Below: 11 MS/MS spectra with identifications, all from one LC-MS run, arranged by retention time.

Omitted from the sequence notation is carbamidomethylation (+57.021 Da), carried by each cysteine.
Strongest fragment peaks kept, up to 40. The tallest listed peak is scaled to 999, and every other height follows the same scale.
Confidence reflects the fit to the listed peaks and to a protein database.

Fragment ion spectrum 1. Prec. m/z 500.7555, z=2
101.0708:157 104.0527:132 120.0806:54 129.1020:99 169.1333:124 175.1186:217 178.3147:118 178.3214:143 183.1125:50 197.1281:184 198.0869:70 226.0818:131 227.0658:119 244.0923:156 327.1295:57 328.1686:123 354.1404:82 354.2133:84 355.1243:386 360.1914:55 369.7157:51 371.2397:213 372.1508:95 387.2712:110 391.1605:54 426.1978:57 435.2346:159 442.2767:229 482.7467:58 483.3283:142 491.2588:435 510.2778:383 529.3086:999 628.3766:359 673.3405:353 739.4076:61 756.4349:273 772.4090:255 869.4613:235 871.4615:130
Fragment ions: 175.1186 [y1 +R], 510.2778 [y4 +PTH], 673.3405 [y5 +Y], 772.4090 [y6 +V], 869.4613 [y7 +P], 435.2346 [y7^2], 328.1686 [b3 +MPV], 360.1914 [internal-PVY], 104.0527 [imm(M)]
Candidates, best first:
1. MPVYPTHR, probability 0.99
Chemical formula: C45H69N13O11S
Matched intensity: 27%
Likely interfering peptide: QDQVSAPVR (2+), giving 244.0923 [b2], 371.2397 [y3], 372.1508 [b3], 442.2767 [y4], 529.3086 [y5], 628.3766 [y6], 756.4349 [y7], 871.4615 [y8]

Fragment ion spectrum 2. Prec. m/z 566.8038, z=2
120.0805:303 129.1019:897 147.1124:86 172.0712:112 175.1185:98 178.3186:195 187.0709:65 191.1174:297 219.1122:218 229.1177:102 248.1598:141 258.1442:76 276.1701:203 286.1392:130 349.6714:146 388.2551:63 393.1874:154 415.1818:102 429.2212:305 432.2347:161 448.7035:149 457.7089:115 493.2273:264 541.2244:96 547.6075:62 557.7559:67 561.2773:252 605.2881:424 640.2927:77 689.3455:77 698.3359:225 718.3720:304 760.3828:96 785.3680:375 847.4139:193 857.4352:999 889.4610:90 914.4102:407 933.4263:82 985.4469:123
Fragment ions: 147.1124 [y1 +K], 388.2551 [y4 +AVA], 689.3455 [y7 +DAD], 760.3828 [y8 +A], 857.4352 [y9 +P], 429.2212 [y9^2], 276.1701 [b2 +FK], 129.1019 [y1-H2O], 286.1392 [internal-DAV], 541.2244 [internal-PADADA], 120.0805 [imm(F)]
Candidates, best first:
1. FKPADADAVAK, probability 0.99
Chemical formula: C51H81N13O16
Matched intensity: 39%
Likely interfering peptide: FAESHEWAR (2+), giving 175.1185 [y1], 219.1122 [b2], 432.2347 [y3], 561.2773 [y4], 698.3359 [y5], 785.3680 [y6], 914.4102 [y7], 985.4469 [y8]

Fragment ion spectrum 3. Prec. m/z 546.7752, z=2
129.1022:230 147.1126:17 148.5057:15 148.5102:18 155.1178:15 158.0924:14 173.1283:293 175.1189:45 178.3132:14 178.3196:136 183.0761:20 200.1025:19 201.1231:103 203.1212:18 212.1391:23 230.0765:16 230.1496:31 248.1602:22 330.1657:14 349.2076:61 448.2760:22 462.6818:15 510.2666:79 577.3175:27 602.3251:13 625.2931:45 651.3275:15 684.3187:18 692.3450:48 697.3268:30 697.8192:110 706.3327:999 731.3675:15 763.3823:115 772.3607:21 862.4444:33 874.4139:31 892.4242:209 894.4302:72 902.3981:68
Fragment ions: 147.1126 [y1 +K], 248.1602 [y2 +T], 349.2076 [y3 +T], 448.2760 [y4 +V], 577.3175 [y5 +E], 692.3450 [y6 +D], 763.3823 [y7 +A], 892.4242 [y8 +E], 201.1231 [b2 +SL], 330.1657 [b3 +E], 129.1022 [y1-H2O], 230.1496 [y2-H2O], 874.4139 [y8-H2O], 173.1283 [a2]
Candidates, best first:
1. SLEADEVTTK, probability 0.99
Chemical formula: C45H77N11O20
Matched intensity: 39%

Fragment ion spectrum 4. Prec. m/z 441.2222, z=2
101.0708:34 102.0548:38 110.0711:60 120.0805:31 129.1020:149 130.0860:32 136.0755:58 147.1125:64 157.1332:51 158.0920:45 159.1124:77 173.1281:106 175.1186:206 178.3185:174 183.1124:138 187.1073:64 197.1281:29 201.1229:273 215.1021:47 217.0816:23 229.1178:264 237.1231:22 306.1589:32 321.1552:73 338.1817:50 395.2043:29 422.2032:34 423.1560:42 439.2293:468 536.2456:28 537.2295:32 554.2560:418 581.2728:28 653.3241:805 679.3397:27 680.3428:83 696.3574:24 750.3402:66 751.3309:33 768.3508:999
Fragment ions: 175.1186 [y1 +R], 338.1817 [y2 +Y], 439.2293 [y3 +T], 554.2560 [y4 +D], 653.3241 [y5 +V], 768.3508 [y6 +D], 229.1178 [b2 +ID], 158.0920 [y1-NH3], 321.1552 [y2-NH3], 422.2032 [y3-NH3], 536.2456 [y4-H2O], 537.2295 [y4-NH3], 750.3402 [y6-H2O], 751.3309 [y6-NH3], 201.1229 [a2], 187.1073 [internal-DV-CO], 215.1021 [internal-DV], 217.0816 [internal-DT], 136.0755 [imm(Y)]
Candidates, best first:
1. IDVDTYR, probability 0.99
Chemical formula: C38H60N10O14
Matched intensity: 76%

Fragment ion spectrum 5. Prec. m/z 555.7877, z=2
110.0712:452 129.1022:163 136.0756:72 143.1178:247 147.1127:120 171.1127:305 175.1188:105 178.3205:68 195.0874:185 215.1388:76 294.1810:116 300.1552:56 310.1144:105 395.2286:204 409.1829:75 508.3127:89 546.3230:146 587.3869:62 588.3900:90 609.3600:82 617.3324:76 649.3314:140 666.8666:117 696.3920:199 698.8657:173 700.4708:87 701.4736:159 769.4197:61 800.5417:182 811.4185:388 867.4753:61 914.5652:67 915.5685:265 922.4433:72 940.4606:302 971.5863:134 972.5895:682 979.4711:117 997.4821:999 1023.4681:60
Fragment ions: 147.1127 [y1 +K], 294.1810 [y2 +F], 395.2286 [y3 +T], 508.3127 [y4 +L], 609.3600 [y5 +T], 696.3920 [y6 +S], 811.4185 [y7 +D], 940.4606 [y8 +E], 997.4821 [y9 +G], 171.1127 [b2 +LG], 300.1552 [b3 +E], 129.1022 [y1-H2O], 922.4433 [y8-H2O], 979.4711 [y9-H2O], 143.1178 [a2], 215.1388 [internal-TL]
Candidates, best first:
1. LGEDSTLTFK, probability 0.99
Chemical formula: C49H79N11O18
Matched intensity: 49%
Likely interfering peptide: HGDVLIVSLR (2+), giving 175.1188 [y1], 195.0874 [b2], 310.1144 [b3], 409.1829 [b4], 587.3869 [y5], 700.4708 [y6], 914.5652 [y8], 971.5863 [y9]

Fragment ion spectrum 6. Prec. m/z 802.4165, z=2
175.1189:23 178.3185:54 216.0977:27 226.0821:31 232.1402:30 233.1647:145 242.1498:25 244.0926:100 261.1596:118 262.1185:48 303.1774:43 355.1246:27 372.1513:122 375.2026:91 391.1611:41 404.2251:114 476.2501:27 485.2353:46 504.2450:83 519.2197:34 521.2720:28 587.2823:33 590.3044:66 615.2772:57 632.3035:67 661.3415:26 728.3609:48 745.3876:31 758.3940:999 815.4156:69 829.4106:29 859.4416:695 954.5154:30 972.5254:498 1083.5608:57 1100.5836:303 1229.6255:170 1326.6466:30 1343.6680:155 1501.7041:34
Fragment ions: 175.1189 [y1 +R], 232.1402 [y2 +G], 303.1774 [y3 +A], 404.2251 [y4 +T], 590.3044 [y5 +W], 661.3415 [y6 +A], 758.3940 [y7 +P], 859.4416 [y8 +T], 972.5254 [y9 +L], 1100.5836 [y10 +Q], 1229.6255 [y11 +E], 1343.6680 [y12 +N], 261.1596 [b2 +LF], 375.2026 [b3 +N], 504.2450 [b4 +E], 632.3035 [b5 +Q], 745.3876 [b6 +L], 954.5154 [y9-H2O], 1083.5608 [y10-NH3], 1326.6466 [y12-NH3], 615.2772 [b5-NH3], 728.3609 [b6-NH3], 829.4106 [b7-NH3], 233.1647 [a2], 476.2501 [a4], 216.0977 [internal-NE-CO], 226.0821 [internal-NE-H2O], 242.1498 [internal-QL], 244.0926 [internal-NE], 262.1185 [internal-FN], 372.1513 [internal-NEQ], 391.1611 [internal-FNE], 485.2353 [internal-NEQL], 519.2197 [internal-FNEQ]
Candidates, best first:
1. LFNEQLTPAWTAGR, probability 0.99
Chemical formula: C73H110N20O21
Matched intensity: 95%

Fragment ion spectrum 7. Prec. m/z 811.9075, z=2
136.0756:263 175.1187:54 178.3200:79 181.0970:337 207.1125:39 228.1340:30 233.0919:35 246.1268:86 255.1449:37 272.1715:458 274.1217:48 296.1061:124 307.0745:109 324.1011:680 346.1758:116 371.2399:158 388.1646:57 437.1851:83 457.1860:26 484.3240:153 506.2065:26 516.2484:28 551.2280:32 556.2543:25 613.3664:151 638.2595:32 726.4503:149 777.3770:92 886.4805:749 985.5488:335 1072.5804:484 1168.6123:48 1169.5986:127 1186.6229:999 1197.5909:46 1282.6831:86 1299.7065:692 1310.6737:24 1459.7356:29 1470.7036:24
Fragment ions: 175.1187 [y1 +R], 272.1715 [y2 +P], 371.2399 [y3 +V], 484.3240 [y4 +L], 613.3664 [y5 +E], 726.4503 [y6 +L], 886.4805 [y7 +C], 985.5488 [y8 +V], 1072.5804 [y9 +S], 1186.6229 [y10 +N], 1299.7065 [y11 +I], 1459.7356 [y12 +C], 324.1011 [b2 +YC], 437.1851 [b3 +I], 551.2280 [b4 +N], 638.2595 [b5 +S], 255.1449 [y2-NH3], 1168.6123 [y10-H2O], 1169.5986 [y10-NH3], 1282.6831 [y11-NH3], 296.1061 [a2], 228.1340 [internal-IN], 246.1268 [internal-CI-CO], 274.1217 [internal-CI], 388.1646 [internal-CIN], 516.2484 [internal-CLEL], 136.0756 [imm(Y)]
Candidates, best first:
1. YCINSVCLELVPR, probability 0.99
Chemical formula: C70H115N19O21S2
Matched intensity: 86%

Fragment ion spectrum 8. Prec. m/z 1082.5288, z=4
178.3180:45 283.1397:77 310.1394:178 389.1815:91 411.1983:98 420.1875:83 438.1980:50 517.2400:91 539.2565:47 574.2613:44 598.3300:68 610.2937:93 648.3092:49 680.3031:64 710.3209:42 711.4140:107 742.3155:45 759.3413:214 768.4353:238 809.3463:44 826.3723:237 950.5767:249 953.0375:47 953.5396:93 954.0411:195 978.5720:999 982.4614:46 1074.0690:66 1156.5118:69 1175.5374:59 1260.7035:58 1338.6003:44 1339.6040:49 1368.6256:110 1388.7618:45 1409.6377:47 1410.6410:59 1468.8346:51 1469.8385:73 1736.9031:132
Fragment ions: 310.1394 [y2 +YQ], 438.1980 [y3 +Q], 826.3723 [y6 +PYQ], 598.3300 [b5], 711.4140 [b6 +L], 768.4353 [b7 +G], 978.5720 [b9 +PI], 1260.7035 [b12 +PGQ], 1388.7618 [b13 +Q], 1736.9031 [b16 +YGQ], 420.1875 [y3-H2O], 809.3463 [y6-NH3], 950.5767 [a9], 283.1397 [internal-PGQ], 389.1815 [internal-PYQ], 411.1983 [internal-PGQQ], 517.2400 [internal-PYQQ], 539.2565 [internal-PGQQQ], 574.2613 [internal-PGQQY], 610.2937 [internal-PGQQQA], 680.3031 [internal-PYQQY], 710.3209 [internal-PQQNNQ]
Candidates, best first:
1. RVEVNLGPIPGQQYGQPGQQQAPQQNNQFQGNPYQQYQ, probability 0.90
Chemical formula: C188H280N58O61
Matched intensity: 70%

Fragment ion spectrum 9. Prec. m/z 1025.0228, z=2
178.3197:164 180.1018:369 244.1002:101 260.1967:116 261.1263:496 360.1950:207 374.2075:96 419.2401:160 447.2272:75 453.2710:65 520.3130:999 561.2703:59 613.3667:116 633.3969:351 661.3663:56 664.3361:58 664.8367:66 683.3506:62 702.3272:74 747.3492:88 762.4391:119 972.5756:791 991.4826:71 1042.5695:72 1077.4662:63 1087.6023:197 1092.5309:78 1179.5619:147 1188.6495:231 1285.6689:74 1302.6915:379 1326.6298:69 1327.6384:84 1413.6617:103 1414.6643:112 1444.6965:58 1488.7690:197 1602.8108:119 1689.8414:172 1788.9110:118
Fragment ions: 260.1967 [y2 +LK], 520.3130 [y4 +PY], 633.3969 [y5 +L], 762.4391 [y6 +E], 972.5756 [y8 +PL], 1087.6023 [y9 +D], 1188.6495 [y10 +T], 1302.6915 [y11 +N], 1488.7690 [y12 +W], 1602.8108 [y13 +N], 1689.8414 [y14 +S], 1788.9110 [y15 +V], 261.1263 [b2 +LM[Oxidation]], 360.1950 [b3 +V], 447.2272 [b4 +S], 561.2703 [b5 +N], 747.3492 [b6 +W], 1077.4662 [b9 +NTD], 1285.6689 [y11-NH3], 683.3506 [b6-CH4SO], 374.2075 [internal-LPY], 453.2710 [internal-PLEL]
Candidates, best first:
1. LM[Oxidation]VSNWNTDPLELPYLK, probability 0.99
Chemical formula: C94H145N21O28S
Matched intensity: 72%

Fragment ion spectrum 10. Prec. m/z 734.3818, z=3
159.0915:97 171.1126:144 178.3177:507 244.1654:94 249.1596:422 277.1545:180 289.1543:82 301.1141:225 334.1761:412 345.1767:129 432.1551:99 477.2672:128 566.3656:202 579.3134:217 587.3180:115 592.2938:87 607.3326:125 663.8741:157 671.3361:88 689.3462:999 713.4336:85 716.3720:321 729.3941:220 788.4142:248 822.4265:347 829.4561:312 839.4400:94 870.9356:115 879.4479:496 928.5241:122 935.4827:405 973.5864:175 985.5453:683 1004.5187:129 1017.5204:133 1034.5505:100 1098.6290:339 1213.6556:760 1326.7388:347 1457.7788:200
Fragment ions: 477.2672 [y5], 592.2938 [y6 +D], 689.3462 [y7 +P], 345.1767 [y7^2], 788.4142 [y8 +V], 935.4827 [y9 +F], 1034.5505 [y10 +V], 277.1545 [b2 +YI], 1004.5187 [b9], 671.3361 [y7-H2O], 1017.5204 [y10-NH3], 839.4400 [y16-H2O^2], 587.3180 [b5-H2O], 249.1596 [a2], 159.0915 [imm(W)]
Candidates, best first:
1. YIQTVWGVGYVFVPDGTATK, probability 0.90
Chemical formula: C105H153N23O29
Matched intensity: 33%

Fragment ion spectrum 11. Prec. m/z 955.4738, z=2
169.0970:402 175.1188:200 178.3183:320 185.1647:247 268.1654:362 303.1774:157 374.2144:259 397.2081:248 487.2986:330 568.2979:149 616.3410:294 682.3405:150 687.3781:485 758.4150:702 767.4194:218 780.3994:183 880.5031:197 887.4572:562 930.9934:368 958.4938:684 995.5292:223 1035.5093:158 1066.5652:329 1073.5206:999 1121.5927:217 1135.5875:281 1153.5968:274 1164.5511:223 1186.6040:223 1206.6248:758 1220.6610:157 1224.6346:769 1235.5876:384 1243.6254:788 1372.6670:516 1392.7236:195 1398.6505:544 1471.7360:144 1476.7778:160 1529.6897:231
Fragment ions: 175.1188 [y1 +R], 1035.5093 [y9], 1164.5511 [y10 +E], 1235.5876 [y11 +A], 1398.6505 [y12 +Y], 1529.6897 [y13 +M], 268.1654 [b3 +LGP]
Candidates, best first:
1. LGPLMYAEEEGEVFLGR, probability 0.90
Chemical formula: C86H132N20O27S
Matched intensity: 15%

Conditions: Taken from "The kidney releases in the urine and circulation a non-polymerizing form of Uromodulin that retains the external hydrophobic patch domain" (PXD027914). Conditions of this sample: organism: Homo sapiens; method: Orbitrap Fusion Lumos, trypsin digest, EThcD. Peptides were produced with trypsin as the protease. Dissociation method: HCD.